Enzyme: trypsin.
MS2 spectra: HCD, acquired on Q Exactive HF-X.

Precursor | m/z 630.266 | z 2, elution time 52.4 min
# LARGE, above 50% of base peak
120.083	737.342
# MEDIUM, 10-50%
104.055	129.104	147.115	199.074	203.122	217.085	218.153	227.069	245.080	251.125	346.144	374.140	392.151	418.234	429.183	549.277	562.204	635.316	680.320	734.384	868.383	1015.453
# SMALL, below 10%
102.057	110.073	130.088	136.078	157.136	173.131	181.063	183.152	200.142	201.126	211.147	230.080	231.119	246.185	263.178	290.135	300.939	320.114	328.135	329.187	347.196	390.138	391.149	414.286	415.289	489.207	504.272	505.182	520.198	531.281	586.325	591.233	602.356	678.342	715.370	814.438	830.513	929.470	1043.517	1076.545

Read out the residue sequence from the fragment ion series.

The precursor ion at m/z 630.266 carries charge 2+, so its neutral mass is 1258.517 Da.

y ions: C-terminus first, starting mass water plus a proton (19.018):
y1 147.115: +128.097 = K
y2 218.153: +71.038 = A
y3 347.196: +129.043 = E
y4 418.234: +71.038 = A
y5 549.277: +131.043 = M
y6 680.320: +131.043 = M
y7 737.342: +57.022 = G
y8 868.383: +131.041 = M
y9 1015.453: +147.070 = F
Last y ion to MH+: 244.07 = possibly D + E, or M(+15.99) + P (order not shown)

Take a proton (1.007) as the start and read the b series from the N-terminus:
b2 245.080: +244.073 = possibly D + E, or M(+15.99) + P (order not shown)
b3 392.151: +147.071 = F

Partial sequence: <gap 244.073>FMGMMAEAK.

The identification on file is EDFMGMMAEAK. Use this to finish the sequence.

244.073 Da is ED, whose residues add up to 244.070.
The whole peptide comes to 1258.503 Da, against 1258.517 measured.

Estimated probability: 99%
Fragment matches:
ion	m/z
y1	147.115
y2	218.153
y3	347.196
y4	418.234
y5	549.277
y6	680.320
y7	737.342
y8	868.383
y9	1015.453
b2	245.080
b3	392.151
y1-H2O	129.104
y1-NH3	130.088
y2-H2O	200.142
y2-NH3	201.126
y3-H2O	329.187
b2-H2O	227.069
b3-H2O	374.140
b4-H2O	505.182
b5-H2O	562.204
a1	102.057
a2	217.085
internal MGM	320.114
internal GMMA	391.149
imm M	104.055
imm F	120.083